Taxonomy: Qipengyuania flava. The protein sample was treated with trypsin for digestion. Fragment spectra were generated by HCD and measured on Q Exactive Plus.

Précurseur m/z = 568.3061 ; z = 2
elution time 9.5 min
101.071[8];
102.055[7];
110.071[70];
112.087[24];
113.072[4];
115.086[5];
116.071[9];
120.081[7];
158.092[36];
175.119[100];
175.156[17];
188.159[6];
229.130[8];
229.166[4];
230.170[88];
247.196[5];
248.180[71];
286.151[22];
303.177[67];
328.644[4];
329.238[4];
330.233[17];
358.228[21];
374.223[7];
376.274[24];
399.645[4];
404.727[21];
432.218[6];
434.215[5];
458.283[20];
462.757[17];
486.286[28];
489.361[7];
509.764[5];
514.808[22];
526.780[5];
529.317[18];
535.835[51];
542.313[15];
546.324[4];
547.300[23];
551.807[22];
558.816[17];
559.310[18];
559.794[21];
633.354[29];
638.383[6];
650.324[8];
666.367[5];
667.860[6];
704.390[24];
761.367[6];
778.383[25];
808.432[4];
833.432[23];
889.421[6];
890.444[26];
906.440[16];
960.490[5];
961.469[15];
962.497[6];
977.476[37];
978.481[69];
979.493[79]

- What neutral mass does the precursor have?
  1134.598 Da. Working: subtract the proton mass 1.00728 from the m/z, then multiply by 2.

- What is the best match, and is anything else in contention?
  * (+229.16)-QQFAEGAR (confidence 0.99)

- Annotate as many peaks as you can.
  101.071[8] imm. Q;
102.055[7] imm. E;
110.071[70] ?;
112.087[24] imm. R-NH3;
113.072[4] ?;
115.086[5] ?;
116.071[9] ?;
120.081[7] imm. F;
158.092[36] y1-NH3;
175.119[100] y1;
175.156[17] ?;
188.159[6] ?;
229.130[8] y2-NH3;
229.166[4] ?;
230.170[88] whole tag;
247.196[5] ?;
248.180[71] ?;
286.151[22] y3-NH3;
303.177[67] y3;
328.644[4] ?;
329.238[4] ?;
330.233[17] a1;
358.228[21] b1;
374.223[7] ?;
376.274[24] ?;
399.645[4] ?;
404.727[21] ?;
432.218[6] y4;
434.215[5] ?;
458.283[20] ?;
462.757[17] ?;
486.286[28] b2;
489.361[7] ?;
509.764[5] ?;
514.808[22] ?;
526.780[5] ?;
529.317[18] ?;
535.835[51] ?;
542.313[15] ?;
546.324[4] ?;
547.300[23] ?;
551.807[22] ?;
558.816[17] ?;
559.310[18] ?;
559.794[21] prec-NH3^2;
633.354[29] b3;
638.383[6] ?;
650.324[8] y6;
666.367[5] ?;
667.860[6] ?;
704.390[24] b4;
761.367[6] ?;
778.383[25] y7;
808.432[4] ?;
833.432[23] b5;
889.421[6] ?;
890.444[26] ?;
906.440[16] ?;
960.490[5] ?;
961.469[15] ?;
962.497[6] ?;
977.476[37] ?;
978.481[69] ?;
979.493[79] ?

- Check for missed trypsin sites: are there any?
  The peptide contains none.